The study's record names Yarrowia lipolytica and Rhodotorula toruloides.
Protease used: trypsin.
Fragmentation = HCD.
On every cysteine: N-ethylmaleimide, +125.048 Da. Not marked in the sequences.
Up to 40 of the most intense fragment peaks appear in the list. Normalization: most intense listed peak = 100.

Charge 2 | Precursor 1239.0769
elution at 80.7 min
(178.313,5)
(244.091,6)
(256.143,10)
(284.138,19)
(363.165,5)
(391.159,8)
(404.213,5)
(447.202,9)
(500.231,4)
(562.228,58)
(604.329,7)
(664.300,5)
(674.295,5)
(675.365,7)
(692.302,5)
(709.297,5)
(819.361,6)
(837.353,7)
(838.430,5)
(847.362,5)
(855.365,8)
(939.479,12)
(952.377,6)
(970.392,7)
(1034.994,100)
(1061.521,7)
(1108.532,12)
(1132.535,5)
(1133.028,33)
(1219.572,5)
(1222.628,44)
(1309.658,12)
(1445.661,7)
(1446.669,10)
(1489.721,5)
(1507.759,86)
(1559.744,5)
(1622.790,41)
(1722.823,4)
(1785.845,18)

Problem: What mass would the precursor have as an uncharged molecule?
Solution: 2476.139 Da; that is (m/z − 1.00728) times 2.

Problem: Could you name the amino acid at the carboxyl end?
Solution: That is lysine (K).

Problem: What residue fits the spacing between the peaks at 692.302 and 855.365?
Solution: The distance between the peaks is 163.063, which fits the residue mass of tyrosine (Y), 163.063.

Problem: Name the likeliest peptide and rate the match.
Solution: SSSFPWYDPTSPSVTYASLDAAK
P(correct): 0.99

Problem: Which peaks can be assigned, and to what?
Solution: 404.213 y4; 604.329 y6; 675.365 y7; 838.430 y8; 939.479 y9; 1222.628 y12; 1309.658 y13; 1507.759 y15; 1622.790 y16; 1785.845 y17; 1034.994 y19^2; 1108.532 y20^2; 692.302 b6; 855.365 b7; 970.392 b8; 244.091 b3-H2O; 391.159 b4-H2O; 674.295 b6-H2O; 837.353 b7-H2O; 952.377 b8-H2O; 256.143 int. PW-CO; 284.138 int. PW; 447.202 int. PWY; 562.228 int. PWYD

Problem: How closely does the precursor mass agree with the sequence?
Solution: The error is -1.7 ppm relative to the theoretical m/z of 1239.0790.

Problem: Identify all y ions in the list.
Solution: y4, y6, y7, y8, y9, y12, y13, y15, y16, y17, y19 and y20.

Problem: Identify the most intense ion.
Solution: The ion observed at m/z 1034.994 is y19^2. It represents the last 19 residues (PWYDPTSPSVTYASLDAAK), charge 2+.